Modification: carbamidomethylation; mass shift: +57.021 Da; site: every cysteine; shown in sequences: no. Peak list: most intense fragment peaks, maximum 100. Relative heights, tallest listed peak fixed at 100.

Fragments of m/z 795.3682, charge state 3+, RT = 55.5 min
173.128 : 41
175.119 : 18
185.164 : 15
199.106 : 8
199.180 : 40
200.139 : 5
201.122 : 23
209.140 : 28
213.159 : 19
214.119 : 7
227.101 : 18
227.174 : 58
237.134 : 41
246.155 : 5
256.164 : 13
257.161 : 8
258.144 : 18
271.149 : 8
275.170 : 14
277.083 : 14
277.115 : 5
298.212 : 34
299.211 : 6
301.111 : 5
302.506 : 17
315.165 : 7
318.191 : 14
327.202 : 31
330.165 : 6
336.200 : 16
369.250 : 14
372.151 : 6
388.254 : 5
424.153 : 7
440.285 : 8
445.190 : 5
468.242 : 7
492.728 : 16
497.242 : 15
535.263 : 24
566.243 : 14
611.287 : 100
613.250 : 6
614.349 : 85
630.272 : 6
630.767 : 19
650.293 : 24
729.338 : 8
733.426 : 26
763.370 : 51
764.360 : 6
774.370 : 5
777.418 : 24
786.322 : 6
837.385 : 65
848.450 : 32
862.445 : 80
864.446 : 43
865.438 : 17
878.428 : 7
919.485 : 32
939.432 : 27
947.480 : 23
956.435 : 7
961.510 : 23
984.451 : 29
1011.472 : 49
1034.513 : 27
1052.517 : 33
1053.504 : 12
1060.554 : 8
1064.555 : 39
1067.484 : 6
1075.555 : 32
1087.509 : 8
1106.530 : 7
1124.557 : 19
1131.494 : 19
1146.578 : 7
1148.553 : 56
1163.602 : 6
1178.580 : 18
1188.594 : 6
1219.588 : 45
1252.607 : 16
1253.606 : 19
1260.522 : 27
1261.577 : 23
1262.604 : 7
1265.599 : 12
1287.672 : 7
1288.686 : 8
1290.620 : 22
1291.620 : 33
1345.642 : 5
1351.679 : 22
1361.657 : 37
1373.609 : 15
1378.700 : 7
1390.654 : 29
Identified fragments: 257.161 y2-H2O, 258.144 y2-NH3, 271.149 b2, 275.170 y2, 388.254 y3, 424.153 internal EFM[+15.9949], 468.242 internal PEIQ, 492.728 b8^2, 497.242 b4, 566.243 b9^2, 611.287 b5, 614.349 y5, 630.767 b10^2, 774.370 y12^2, 777.418 y6, 837.385 b7, 864.446 y7, 947.480 y8-CH4SO, 984.451 b8, 1011.472 y8, 1067.484 b9-CH4SO, 1124.557 y9, 1131.494 b9, 1253.606 y10, 1260.522 b10, 1373.609 b11
Ranking:
1. RNPENPEFM[+15.9949]ELM[+15.9949]SYPEIQK - 0.99
PTMs: oxidation on M9 and oxidation on M12 | Elemental formula: C103H158N26O35S2 | Precursor mass error: +0.1 ppm | Intensity explained: 31% | Bonds covered: 13 of 18
Likely interfering peptide: ILAAANDADSSSLLAR, 2+, precursor 794.42. Ions: 175.119 y1, 227.174 b2, 246.155 y2, 298.212 b3, 369.250 b4, 440.285 b5, 919.485 y9, 1034.513 y10, 1148.553 y11, 1219.588 y12, 1290.620 y13, 1361.657 y14

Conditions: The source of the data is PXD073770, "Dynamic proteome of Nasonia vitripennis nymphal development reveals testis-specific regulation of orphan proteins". Species sampled: Nasonia vitripennis. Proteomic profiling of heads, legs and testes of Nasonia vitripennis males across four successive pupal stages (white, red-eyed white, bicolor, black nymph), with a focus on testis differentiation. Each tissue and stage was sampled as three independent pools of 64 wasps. Digest: trypsin. Spectra were acquired on Q Exactive HF.